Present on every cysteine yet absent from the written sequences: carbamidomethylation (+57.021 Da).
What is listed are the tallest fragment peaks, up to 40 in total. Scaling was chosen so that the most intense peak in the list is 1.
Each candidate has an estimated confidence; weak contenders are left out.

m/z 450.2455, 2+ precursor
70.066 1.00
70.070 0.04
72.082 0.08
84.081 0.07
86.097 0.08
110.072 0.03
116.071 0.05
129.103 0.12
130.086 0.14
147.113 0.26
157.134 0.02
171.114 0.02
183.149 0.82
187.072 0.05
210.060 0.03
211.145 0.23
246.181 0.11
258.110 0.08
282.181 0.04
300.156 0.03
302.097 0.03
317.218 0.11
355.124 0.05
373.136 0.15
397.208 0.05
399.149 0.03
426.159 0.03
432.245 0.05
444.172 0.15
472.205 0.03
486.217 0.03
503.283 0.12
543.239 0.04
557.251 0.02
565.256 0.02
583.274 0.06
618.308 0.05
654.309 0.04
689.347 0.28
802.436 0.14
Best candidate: PLADADAVK (confidence 99%)
Monoisotopic mass: 898.4760 Da | Share of listed intensity explained: 89% | Backbone bonds with an ion: 8 of 8 | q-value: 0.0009 | Precursor neutral mass: 898.476 Da
Marked peaks:
mz,ion
70.07,imm P
72.08,imm V
84.08,imm K-NH3
86.10,imm L/I
129.10,y1-H2O
130.09,y1-NH3
147.11,y1
171.11,internal AV
183.15,a2
187.07,internal AD
211.15,b2
246.18,y2
258.11,internal ADA
282.18,b3
300.16,internal LAD
302.10,internal DAD
317.22,y3
373.14,internal ADAD
397.21,b4
432.25,y4
503.28,y5
565.26,b6-H2O
583.27,b6
618.31,y6
654.31,b7
689.35,y7
802.44,y8

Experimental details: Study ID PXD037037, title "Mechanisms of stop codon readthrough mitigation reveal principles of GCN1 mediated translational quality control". Organisms in this study: Caenorhabditis elegans and Homo sapiens. The peptides result from digestion with trypsin. The measurements used Q Exactive HF as the mass spectrometer and HCD for fragmentation.